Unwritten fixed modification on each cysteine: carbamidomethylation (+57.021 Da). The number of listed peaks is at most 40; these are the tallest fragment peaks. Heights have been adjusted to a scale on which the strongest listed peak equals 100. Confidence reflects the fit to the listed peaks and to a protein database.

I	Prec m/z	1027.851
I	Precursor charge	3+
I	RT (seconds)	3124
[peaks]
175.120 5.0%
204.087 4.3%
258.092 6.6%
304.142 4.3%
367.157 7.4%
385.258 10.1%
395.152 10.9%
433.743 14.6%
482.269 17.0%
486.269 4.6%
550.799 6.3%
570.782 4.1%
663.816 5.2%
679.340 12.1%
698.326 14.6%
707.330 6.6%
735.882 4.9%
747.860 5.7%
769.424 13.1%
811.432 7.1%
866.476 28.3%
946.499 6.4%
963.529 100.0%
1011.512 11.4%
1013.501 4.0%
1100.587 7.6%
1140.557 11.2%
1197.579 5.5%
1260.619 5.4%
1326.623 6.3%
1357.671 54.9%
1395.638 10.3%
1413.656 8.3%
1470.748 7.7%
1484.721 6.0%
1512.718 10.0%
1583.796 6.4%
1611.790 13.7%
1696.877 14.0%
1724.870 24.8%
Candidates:
* ETVRPVEAEEGESVVLPCHPPPSAEPLR, confident, 99%
Molecular formula: C133H213N37O45S; Theoretical neutral mass: 3080.5237 Da; Explained intensity: 96%; Bond coverage: 17 of 27; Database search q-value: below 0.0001; Protein's organism: Zalophus californianus; Neutral mass: 3080.531 Da; Order not shown by the fragments: E1-R4, P5-E7, A8-E9, P22-E25, P26-L27
Peaks accounted for: y1 = 175.120; int. PC = 258.092; y3 = 385.258; int. PCH = 395.152; y8^2 = 433.743; y9^2 = 482.269; b4 = 486.269; y10^2 = 550.799; b10^2 = 570.782; b12^2 = 663.816; y12^2 = 679.340; b13-H2O^2 = 698.326; b13^2 = 707.330; y13^2 = 735.882; b14-H2O^2 = 747.860; y7 = 769.424; b7 = 811.432; y8 = 866.476; y9-NH3 = 946.499; y9 = 963.529; b9 = 1011.512; y10 = 1100.587; b10 = 1140.557; b11 = 1197.579; y11 = 1260.619; b12 = 1326.623; y12 = 1357.671; b13-H2O = 1395.638; b13 = 1413.656; y13 = 1470.748; a14 = 1484.721; b14 = 1512.718; a15 = 1583.796; b15 = 1611.790; a16 = 1696.877; b16 = 1724.870

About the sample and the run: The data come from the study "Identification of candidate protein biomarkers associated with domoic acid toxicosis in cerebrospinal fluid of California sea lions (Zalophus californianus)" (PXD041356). The sample was prepared from Zalophus californianus. For digestion, trypsin was used. Recorded on Orbitrap Fusion Lumos.